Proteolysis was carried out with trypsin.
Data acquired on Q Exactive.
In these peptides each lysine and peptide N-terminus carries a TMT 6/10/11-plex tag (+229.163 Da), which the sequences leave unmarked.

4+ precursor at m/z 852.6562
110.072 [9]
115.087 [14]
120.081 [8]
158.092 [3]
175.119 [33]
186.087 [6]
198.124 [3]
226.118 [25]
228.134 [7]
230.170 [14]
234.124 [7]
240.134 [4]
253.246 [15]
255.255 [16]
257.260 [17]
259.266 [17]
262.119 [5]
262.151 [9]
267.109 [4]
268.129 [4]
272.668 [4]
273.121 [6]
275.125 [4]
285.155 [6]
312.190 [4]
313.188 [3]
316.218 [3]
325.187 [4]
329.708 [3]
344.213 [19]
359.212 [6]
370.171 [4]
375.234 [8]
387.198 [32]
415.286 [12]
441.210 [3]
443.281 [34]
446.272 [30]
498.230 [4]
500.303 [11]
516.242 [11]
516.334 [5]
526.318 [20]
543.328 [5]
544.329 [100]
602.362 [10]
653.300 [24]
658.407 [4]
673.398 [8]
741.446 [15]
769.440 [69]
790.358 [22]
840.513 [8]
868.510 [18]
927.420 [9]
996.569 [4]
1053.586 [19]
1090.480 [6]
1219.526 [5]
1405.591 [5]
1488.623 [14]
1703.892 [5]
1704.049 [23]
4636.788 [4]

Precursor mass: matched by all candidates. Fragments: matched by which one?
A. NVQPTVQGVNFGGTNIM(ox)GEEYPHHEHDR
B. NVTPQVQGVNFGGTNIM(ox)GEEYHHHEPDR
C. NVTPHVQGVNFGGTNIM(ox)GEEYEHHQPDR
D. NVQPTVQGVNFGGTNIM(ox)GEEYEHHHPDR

Which one? B, NVTPQVQGVNFGGTNIM(ox)GEEYHHHEPDR. b and y ions matched to peaks: 12 for A, 16 for B, 5 for C and 12 for D.

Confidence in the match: very strong
Assigned peaks:
immonium H 110.072
immonium F 120.081
y1-NH3 158.092
y1 175.119
QG internal 186.087
PQ-CO internal 198.124
PQ internal 226.118
QV internal 228.134
tag ion 230.170
NF-CO internal 234.124
NF internal 262.119
HE internal 267.109
y2-NH3 273.121
HH internal 275.125
VQG internal 285.155
a1 316.218
PQV internal 325.187
b1 344.213
y3-NH3 370.171
y3 387.198
a2 415.286
b2 443.281
y4-H2O 498.230
y4 516.242
a3 516.334
b3-H2O 526.318
b3 544.329
y5 653.300
a5 741.446
b5 769.440
y6 790.358
a6 840.513
b6 868.510
y7 927.420
b7 996.569
b8 1053.586
y8 1090.480
y9 1219.526
y11 1405.591
y12-CH4SO 1488.623